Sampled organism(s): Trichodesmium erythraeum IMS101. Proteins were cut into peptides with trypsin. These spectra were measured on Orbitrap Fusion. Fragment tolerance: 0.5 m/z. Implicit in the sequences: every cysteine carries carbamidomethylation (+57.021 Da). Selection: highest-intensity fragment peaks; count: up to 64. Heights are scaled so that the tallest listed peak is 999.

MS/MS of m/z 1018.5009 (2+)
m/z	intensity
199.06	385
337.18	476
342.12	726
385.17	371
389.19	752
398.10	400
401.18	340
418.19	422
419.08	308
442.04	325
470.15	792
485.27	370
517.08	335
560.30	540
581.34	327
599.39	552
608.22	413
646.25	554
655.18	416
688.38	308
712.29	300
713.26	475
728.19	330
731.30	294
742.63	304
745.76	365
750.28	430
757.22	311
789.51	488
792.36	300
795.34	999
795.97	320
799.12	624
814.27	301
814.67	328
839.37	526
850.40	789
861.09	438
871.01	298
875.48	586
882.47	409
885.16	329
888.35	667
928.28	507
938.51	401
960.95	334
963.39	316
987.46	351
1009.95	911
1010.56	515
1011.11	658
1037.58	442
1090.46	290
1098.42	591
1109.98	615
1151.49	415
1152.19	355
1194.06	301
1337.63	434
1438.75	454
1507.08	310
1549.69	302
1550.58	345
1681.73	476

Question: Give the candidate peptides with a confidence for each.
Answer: KPEDQTGENVVTAYDLTR (confidence 0.99)

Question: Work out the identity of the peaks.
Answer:
b3-H2O 337.18
y3 389.19
b4 470.15
y7 839.37
y8 938.51
y9 1037.58
b10 1098.42
y10 1151.49
y12 1337.63
y13 1438.75
y15 1681.73